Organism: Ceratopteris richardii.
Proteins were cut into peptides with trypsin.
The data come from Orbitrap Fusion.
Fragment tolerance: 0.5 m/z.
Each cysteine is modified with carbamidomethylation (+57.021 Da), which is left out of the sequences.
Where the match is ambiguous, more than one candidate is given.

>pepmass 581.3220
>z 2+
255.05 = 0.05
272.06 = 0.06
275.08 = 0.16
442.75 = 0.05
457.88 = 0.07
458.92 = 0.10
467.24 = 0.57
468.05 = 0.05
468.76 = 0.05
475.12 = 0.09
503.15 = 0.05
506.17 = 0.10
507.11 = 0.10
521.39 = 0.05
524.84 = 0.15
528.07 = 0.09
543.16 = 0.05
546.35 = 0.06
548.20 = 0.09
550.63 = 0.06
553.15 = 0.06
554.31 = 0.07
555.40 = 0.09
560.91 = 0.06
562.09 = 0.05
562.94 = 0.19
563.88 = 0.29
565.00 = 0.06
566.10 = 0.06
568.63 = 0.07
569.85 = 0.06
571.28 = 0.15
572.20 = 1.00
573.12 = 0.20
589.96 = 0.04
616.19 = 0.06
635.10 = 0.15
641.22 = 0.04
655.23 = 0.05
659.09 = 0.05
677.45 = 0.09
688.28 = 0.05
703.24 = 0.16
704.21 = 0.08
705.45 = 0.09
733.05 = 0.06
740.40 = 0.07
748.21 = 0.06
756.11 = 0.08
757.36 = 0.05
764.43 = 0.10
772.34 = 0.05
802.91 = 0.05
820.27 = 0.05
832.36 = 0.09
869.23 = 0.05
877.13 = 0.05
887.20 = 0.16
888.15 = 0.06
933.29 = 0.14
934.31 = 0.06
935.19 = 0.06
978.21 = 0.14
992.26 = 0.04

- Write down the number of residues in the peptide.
  A total of 10 residues.

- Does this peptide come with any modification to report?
  No reportable modification.

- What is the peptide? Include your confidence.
  LDTESLLDKK, 0.99

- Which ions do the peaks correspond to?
  p-H2O++: 572.20
y8++: 467.24
y6+: 703.24
y2+: 275.08
b8+: 887.20
y9++: 524.84
y8+: 933.29
b4+: 458.92
b5-H2O+: 528.07
y7+: 832.36
y6+ M+1: 704.21
y8+ M+1: 934.31
b8+ M+1: 888.15
y5+: 616.19
b8-H2O+: 869.23
b7+: 772.34
y4+: 503.15
b6+: 659.09
b6-H2O+: 641.22

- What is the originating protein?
  NAD-dependent epimerase/dehydratase domain-containing protein (KP509_11G048000, A0A8T2TU57), residues 211 to 220.

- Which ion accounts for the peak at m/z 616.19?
  m/z 616.19 = y5+; the last 5 residues (LLDKK), charge 1+.

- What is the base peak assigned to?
  The signal at m/z 572.20 corresponds to p-H2O++, namely the whole peptide after loss of water.

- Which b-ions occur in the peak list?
  b4, b6, b7 and b8.